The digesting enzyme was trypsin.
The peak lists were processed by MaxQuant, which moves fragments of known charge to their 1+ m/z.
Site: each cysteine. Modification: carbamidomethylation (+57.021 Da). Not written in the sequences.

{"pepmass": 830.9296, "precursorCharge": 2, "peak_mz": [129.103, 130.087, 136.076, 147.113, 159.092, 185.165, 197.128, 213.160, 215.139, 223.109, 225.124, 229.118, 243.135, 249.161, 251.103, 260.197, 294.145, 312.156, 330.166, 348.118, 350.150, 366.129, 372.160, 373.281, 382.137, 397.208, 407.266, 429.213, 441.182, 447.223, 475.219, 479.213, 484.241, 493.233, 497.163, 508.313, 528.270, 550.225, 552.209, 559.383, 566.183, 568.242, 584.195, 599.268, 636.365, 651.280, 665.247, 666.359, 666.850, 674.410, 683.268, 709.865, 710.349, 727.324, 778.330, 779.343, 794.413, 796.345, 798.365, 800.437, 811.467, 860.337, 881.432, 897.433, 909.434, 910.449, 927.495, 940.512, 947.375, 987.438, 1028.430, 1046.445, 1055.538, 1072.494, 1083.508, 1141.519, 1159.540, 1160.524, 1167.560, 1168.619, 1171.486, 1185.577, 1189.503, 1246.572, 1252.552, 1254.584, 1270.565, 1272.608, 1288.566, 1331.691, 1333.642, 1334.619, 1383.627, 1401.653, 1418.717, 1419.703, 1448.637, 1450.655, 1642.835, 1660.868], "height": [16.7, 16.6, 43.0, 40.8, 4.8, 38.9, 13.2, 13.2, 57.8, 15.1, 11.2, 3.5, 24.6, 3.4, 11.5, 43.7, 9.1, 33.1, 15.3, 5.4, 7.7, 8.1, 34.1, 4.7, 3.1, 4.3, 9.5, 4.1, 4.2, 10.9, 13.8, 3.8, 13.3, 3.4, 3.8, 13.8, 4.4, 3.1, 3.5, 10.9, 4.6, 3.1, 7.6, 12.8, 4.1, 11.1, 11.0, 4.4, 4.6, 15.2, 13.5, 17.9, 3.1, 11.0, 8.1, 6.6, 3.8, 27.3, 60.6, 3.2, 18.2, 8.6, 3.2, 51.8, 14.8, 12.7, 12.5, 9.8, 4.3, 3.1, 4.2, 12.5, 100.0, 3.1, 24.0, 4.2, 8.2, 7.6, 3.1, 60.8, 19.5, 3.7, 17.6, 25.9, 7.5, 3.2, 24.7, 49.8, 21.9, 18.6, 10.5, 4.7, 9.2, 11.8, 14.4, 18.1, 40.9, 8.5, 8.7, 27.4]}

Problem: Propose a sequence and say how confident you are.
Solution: ELSYIDEHDSVILK [high]

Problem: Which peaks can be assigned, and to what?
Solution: 129.103: y1-H2O, 130.087: y1-NH3, 136.076: imm. Y, 147.113: y1, 185.165: int. VI-CO, 213.160: int. VI, 215.139: a2, 223.109: int. SY-CO, 225.124: b2-H2O, 229.118: int. ID, 243.135: b2, 251.103: int. SY, 260.197: y2, 312.156: b3-H2O, 330.166: b3, 373.281: y3, 382.137: int. DEH, 475.219: b4-H2O, 479.213: int. SYID, 493.233: b4, 497.163: int. DEHD, 528.270: y9²⁺, 559.383: y5, 674.410: y6, 709.865: y12²⁺, 811.467: y7, 940.512: y8, 987.438: b8, 1055.538: y9, 1168.619: y10, 1171.486: b10-H2O, 1189.503: b10, 1270.565: b11-H2O, 1288.566: b11, 1331.691: y11, 1401.653: b12, 1418.717: y12

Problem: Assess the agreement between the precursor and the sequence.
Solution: Compared with the calculated m/z (830.9251), the error amounts to +5.5 ppm.

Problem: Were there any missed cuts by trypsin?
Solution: Count: 0.

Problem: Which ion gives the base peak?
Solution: Assignment for m/z 1055.538: y9, i.e. the last 9 residues (DEHDSVILK), charge 1+.